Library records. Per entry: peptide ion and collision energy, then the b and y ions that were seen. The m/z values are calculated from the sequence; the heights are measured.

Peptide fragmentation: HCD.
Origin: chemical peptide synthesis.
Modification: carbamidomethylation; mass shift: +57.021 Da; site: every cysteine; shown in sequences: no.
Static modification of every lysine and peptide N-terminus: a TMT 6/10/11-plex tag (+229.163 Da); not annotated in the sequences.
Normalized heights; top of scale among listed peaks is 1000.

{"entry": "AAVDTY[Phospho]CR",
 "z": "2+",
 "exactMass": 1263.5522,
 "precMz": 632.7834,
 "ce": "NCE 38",
 "peaks": [[471.3128, 1000, "b3"], [586.3398, 520, "b4"], [679.2269, 460, "y4"], [175.1190, 410, "y1"], [301.2073, 260, "b1"], [372.2444, 220, "b2"], [687.3875, 180, "b5"], [964.3594, 130, "y7"], [794.2539, 80, "y5"], [930.4171, 80, "b6"], [893.3223, 70, "y6"], [335.1496, 40, "y2"]]}

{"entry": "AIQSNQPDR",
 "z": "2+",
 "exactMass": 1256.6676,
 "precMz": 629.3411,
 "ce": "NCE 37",
 "peaks": [[175.1190, 1000, "y1"], [1083.5632, 460, "b8"], [301.2073, 370, "b1"], [414.2914, 360, "b2"], [871.4835, 350, "b6"], [542.3500, 300, "b3"], [743.4249, 300, "b5"], [957.4749, 280, "y8"], [844.3907, 250, "y7"], [387.1987, 190, "y3"], [716.3322, 170, "y6"], [515.2573, 110, "y4"]]}

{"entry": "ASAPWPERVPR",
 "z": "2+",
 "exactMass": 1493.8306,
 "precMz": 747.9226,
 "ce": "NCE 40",
 "peaks": [[388.2393, 1000, "b2"], [459.2765, 884, "b3"], [301.2073, 783, "b1"], [742.4086, 652, "b5"], [175.1190, 551, "y1"], [272.1717, 377, "y2"], [562.8062, 348, "b8++"], [371.2401, 232, "y3"], [527.3412, 217, "y4"], [556.3292, 188, "b4"], [1036.5687, 188, "y8"], [1107.6058, 116, "y9"], [1194.6378, 116, "y10"], [753.4366, 101, "y6"], [518.7880, 87, "y8++"], [939.5159, 58, "y7"], [1124.6050, 58, "b8"], [554.3065, 43, "y9++"], [660.8668, 43, "b10++"]]}

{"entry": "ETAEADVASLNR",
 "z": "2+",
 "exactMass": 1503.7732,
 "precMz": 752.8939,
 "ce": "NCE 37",
 "peaks": [[846.4042, 1000, "b6"], [659.3835, 821, "y6"], [175.1190, 373, "y1"], [359.2128, 343, "b1"], [1146.5750, 299, "y11"], [660.3402, 284, "b4"], [845.4476, 224, "y8"], [460.2605, 194, "b2"], [1016.5098, 179, "b8"], [945.4727, 164, "b7"], [1045.5272, 164, "y10"], [731.3773, 149, "b5"], [1103.5417, 149, "b9"], [1330.6688, 134, "b11"], [531.2976, 119, "b3"], [560.3151, 90, "y5"], [774.4105, 90, "y7"], [974.4902, 90, "y9"], [489.2780, 75, "y4"], [289.1619, 60, "y2"], [402.2459, 45, "y3"]]}

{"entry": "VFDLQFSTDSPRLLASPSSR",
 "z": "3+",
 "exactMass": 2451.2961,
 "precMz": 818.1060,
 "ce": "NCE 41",
 "peaks": [[591.3340, 1000, "b3"], [585.8331, 930, "y11++"], [329.2386, 400, "b1"], [175.1190, 370, "y1"], [832.4766, 370, "b5"], [704.4180, 300, "b4"], [604.3049, 240, "y6"], [717.3890, 220, "y7"], [830.4730, 200, "y8"], [446.2358, 190, "y4"], [931.4919, 180, "y17++"], [476.3070, 140, "b2"], [533.2678, 140, "y5"], [542.3171, 130, "y10++"], [262.1510, 70, "y2"], [979.5450, 70, "b6"], [1062.5397, 60, "y19++"], [1282.6517, 60, "b9"], [1369.6837, 50, "b10"], [1170.6589, 40, "y11"], [349.1830, 30, "y3"], [493.7907, 30, "y9++"], [693.8704, 30, "y13++"], [737.3864, 30, "y14++"], [810.9207, 30, "y15++"], [989.0054, 30, "y18++"], [1004.0411, 30, "b16++"], [1139.5995, 30, "b19++"], [643.3466, 20, "y12++"], [811.9224, 20, "b12++"], [960.5250, 20, "b15++"], [1083.6270, 10, "y10"]]}

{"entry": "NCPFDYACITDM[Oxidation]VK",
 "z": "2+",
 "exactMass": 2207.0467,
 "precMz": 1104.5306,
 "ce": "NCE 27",
 "peaks": [[863.3919, 1000, "b5"], [504.2438, 530, "b2"], [376.2757, 500, "y1"], [622.3796, 480, "y3"], [1097.4923, 280, "b7"], [1345.6693, 260, "y9"], [344.2131, 240, "b1"], [1026.4552, 180, "b6"], [748.3650, 120, "b4"], [475.3441, 110, "y2"], [838.4542, 110, "y5"], [1111.5688, 90, "y7"], [1586.6816, 80, "b11"], [737.4065, 60, "y4"], [1257.5229, 60, "b8"], [1182.6060, 50, "y8"], [1704.8175, 50, "y12"], [951.5382, 40, "y6"], [1370.6071, 40, "b9"]]}

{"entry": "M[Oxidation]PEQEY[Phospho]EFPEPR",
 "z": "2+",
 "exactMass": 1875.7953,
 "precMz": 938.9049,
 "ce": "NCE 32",
 "peaks": [[272.1717, 1000, "y2"], [377.2056, 470, "b1"], [1500.6042, 300, "y11"], [645.3355, 210, "y5"], [498.2671, 180, "y4"], [175.1190, 60, "y1"], [1605.6382, 60, "b10"], [750.8058, 50, "y11++"], [1017.4077, 50, "y7"], [1232.4744, 50, "b7"], [1379.5428, 50, "b8"], [603.3010, 40, "b3"], [860.4022, 40, "b5"], [1146.4503, 30, "y8"], [731.3596, 20, "b4"], [774.3781, 20, "y6"], [1103.4318, 10, "b6"]]}

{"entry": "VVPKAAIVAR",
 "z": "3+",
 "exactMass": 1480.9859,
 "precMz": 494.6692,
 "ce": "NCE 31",
 "peaks": [[569.3916, 1000, "b7++"], [527.8503, 890, "y8++"], [618.9258, 730, "b8++"], [512.8496, 700, "b6++"], [654.4444, 700, "b9++"], [577.3846, 680, "y9++"], [175.1190, 530, "y1"], [329.2386, 260, "b1"], [428.3070, 230, "b2"], [477.3311, 200, "b5++"], [441.8125, 90, "b4++"], [600.3828, 90, "y6"], [1054.6935, 90, "y8"], [529.3456, 50, "y5"], [1153.7618, 30, "y9"]]}

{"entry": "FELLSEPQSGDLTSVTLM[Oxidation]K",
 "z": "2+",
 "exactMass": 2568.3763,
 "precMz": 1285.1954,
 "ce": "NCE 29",
 "peaks": [[948.5240, 1000, "b6"], [1621.8668, 540, "y13"], [732.4493, 430, "b4"], [619.3653, 300, "b3"], [819.4814, 260, "b5"], [506.2812, 200, "b2"], [737.4429, 150, "y4"], [1432.7157, 150, "b11"], [376.2757, 140, "y1"], [1137.6750, 140, "y8"], [1837.9414, 130, "y15"], [523.3112, 90, "y2"], [923.5433, 80, "y6"], [1173.6353, 80, "b8"], [1396.7555, 70, "y11"], [377.2386, 60, "b1"], [636.3952, 60, "y3"], [1024.5909, 60, "y7"], [1309.7235, 60, "y10"], [1750.9094, 60, "y14"], [811.4371, 50, "y13++"], [1260.6674, 50, "b9"], [1545.7998, 50, "b12"], [1646.8475, 50, "b13"], [836.5113, 40, "y5"], [1832.9479, 40, "b15"], [1951.0255, 40, "y16"], [1045.5768, 30, "b7"], [1317.6888, 30, "b10"], [1933.9956, 30, "b16"], [1733.8795, 20, "b14"], [1524.8141, 10, "y12"]]}

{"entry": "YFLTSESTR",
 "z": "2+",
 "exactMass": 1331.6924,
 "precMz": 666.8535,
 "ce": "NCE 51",
 "peaks": [[393.2336, 1000, "b1"], [540.3019, 830, "b2"], [175.1190, 770, "y1"], [653.3860, 240, "b3"], [363.1987, 210, "y3"], [276.1666, 100, "y2"], [754.4337, 80, "b4"], [579.2733, 60, "y5"], [492.2412, 40, "y4"], [680.3210, 30, "y6"], [841.4657, 30, "b5"], [793.4050, 20, "y7"]]}

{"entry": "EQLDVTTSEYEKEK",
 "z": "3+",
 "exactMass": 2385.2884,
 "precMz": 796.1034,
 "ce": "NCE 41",
 "peaks": [[715.3824, 1000, "b4"], [359.2128, 610, "b1"], [487.2714, 550, "b2"], [376.2757, 500, "y1"], [814.4508, 260, "b5"], [505.3183, 220, "y2"], [600.3555, 210, "b3"], [431.7917, 190, "y3++"], [577.8447, 170, "y5++"], [786.9297, 100, "y9++"], [862.5762, 100, "y3"], [915.4985, 100, "b6"], [836.4639, 90, "y10++"], [685.8820, 70, "y7++"], [991.6188, 70, "y4"], [1016.5461, 60, "b7"], [1154.6821, 50, "y5"], [496.3130, 40, "y4++"], [736.4059, 40, "y8++"], [642.3660, 30, "y6++"], [893.9774, 30, "y11++"], [950.5194, 30, "y12++"], [1103.5781, 30, "b8"], [1232.6207, 30, "b9"], [1283.7247, 30, "y6"], [1370.7567, 30, "y7"], [941.4959, 20, "b12++"], [1006.0172, 20, "b13++"], [1014.5487, 20, "y13++"], [1471.8044, 20, "y8"], [1524.7267, 20, "b11"], [1572.8522, 20, "y9"]]}

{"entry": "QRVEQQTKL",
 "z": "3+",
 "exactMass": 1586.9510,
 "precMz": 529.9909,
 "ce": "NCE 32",
 "peaks": [[371.7241, 1000, "b4++"], [590.4075, 800, "y3"], [489.3598, 610, "y2"], [435.7534, 330, "b5++"], [499.7827, 310, "b6++"], [257.6686, 270, "b2++"], [846.5247, 260, "y5"], [550.3065, 150, "b7++"], [358.2288, 120, "b1"], [615.8720, 90, "y8++"], [132.1019, 60, "y1"], [742.4409, 60, "b4"], [514.3299, 50, "b2"], [1074.6356, 50, "y7"], [307.2028, 40, "b3++"], [423.7660, 40, "y5++"]]}

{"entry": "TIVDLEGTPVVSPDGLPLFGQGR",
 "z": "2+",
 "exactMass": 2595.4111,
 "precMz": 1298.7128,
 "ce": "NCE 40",
 "peaks": [[658.3973, 1000, "b4"], [944.5312, 1000, "y9"], [331.2179, 520, "b1"], [444.3019, 420, "b2"], [900.5240, 250, "b6"], [543.3704, 230, "b3"], [771.4814, 220, "b5"], [774.4257, 220, "y7"], [957.5454, 190, "b7"], [1058.5931, 190, "b8"], [1538.8325, 190, "y15"], [1156.6110, 130, "y11"], [1243.6429, 110, "y12"], [417.2205, 90, "y4"], [175.1190, 70, "y1"], [1696.9017, 70, "y17"], [564.2889, 60, "y5"], [1342.7114, 60, "y13"], [1254.7142, 50, "b10"], [232.1404, 40, "y2"], [1939.0283, 40, "y19"], [887.5098, 30, "y8"], [1353.7827, 30, "b11"], [360.1990, 20, "y3"], [677.3729, 20, "y6"], [1441.7798, 20, "y14"], [1639.8802, 20, "y16"], [1825.9443, 20, "y18"], [1155.6459, 10, "b9"], [1440.8147, 10, "b12"], [1652.8944, 10, "b14"]]}

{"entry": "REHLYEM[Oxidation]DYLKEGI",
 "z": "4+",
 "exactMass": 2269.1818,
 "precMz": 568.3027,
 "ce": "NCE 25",
 "peaks": [[651.6816, 1000, "b11+++"], [660.3162, 870, "b8++"], [694.6959, 610, "b12+++"], [741.8479, 480, "b9++"], [675.4238, 360, "y4"], [440.5466, 280, "b8+++"], [713.7030, 280, "b13+++"], [189.1234, 180, "y2"], [788.5079, 170, "y5"], [602.8027, 110, "b7++"], [132.1019, 100, "y1"], [494.9010, 70, "b9+++"], [318.1660, 60, "y3"], [529.2850, 50, "b6++"], [798.3899, 40, "b10++"], [464.7637, 30, "b5++"], [515.3139, 30, "b2"]]}